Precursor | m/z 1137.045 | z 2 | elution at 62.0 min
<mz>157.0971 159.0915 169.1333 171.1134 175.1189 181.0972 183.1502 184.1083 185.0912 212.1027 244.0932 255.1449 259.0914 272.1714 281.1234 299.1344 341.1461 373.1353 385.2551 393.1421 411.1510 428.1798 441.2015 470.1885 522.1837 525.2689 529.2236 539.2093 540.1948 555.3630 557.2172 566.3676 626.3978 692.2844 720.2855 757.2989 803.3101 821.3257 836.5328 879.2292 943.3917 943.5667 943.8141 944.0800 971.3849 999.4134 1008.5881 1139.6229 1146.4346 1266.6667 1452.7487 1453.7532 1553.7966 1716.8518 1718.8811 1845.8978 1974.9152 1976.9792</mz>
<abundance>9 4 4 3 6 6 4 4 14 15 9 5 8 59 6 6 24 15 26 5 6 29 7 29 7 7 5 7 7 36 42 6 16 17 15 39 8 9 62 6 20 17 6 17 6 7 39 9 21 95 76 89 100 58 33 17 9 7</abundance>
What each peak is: 157.0971 a2 | 159.0915 Imm-W | 171.1134 int. GI | 175.1189 y1 | 184.1083 int. PN-CO | 185.0912 b2 | 212.1027 int. PN | 244.0932 int. NE | 255.1449 y2-NH3 | 259.0914 int. EE | 272.1714 y2 | 281.1234 b3-H2O | 299.1344 b3 | 341.1461 int. PNE | 373.1353 int. NEE | 385.2551 y3 | 411.1510 b4-NH3 | 428.1798 b4 | 470.1885 int. PNEE | 529.2236 a5 | 539.2093 b5-H2O | 540.1948 b5-NH3 | 555.3630 y5 | 557.2172 b5 | 626.3978 y6 | 692.2844 a6 | 720.2855 b6 | 803.3101 b7-H2O | 821.3257 b7 | 836.5328 y8 | 1008.5881 y9 | 1266.6667 y11 | 1452.7487 y12 | 1453.7532 y12 M+1 | 1553.7966 y13 | 1716.8518 y14 | 1845.8978 y15 | 1974.9152 y16
Sequence: SPNEEYTWEED(cam)PLAGIIPR - 85%; anything else - 15%
PTMs: carbamidomethylation on D11 | Molecular formula: C101H149N25O35 | Calculated mass: 2272.0648 Da | Intensity explained: 81% | Bonds covered: 14 of 18 | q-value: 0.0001 | From protein: Kinesin-like protein KIF11 (KIF11, P52732) | Precursor neutral mass: 2272.075 Da | Residues whose order the peaks leave open: S1-P2, P12-L13, G15-I16

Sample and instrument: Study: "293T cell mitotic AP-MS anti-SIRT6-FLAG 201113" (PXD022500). The specimen is from Homo sapiens. Conditions of this sample: strain: HEK293T; material: cells; treatment: paclitaxel (mitotic arrest); time: mitosis; medium: DMEM with 10% fetal bovine serum; extract: anti-FLAG immunoprecipitation, in-gel digest. Proteolytic enzyme: trypsin. Run on Q Exactive HF, fragmented with HCD.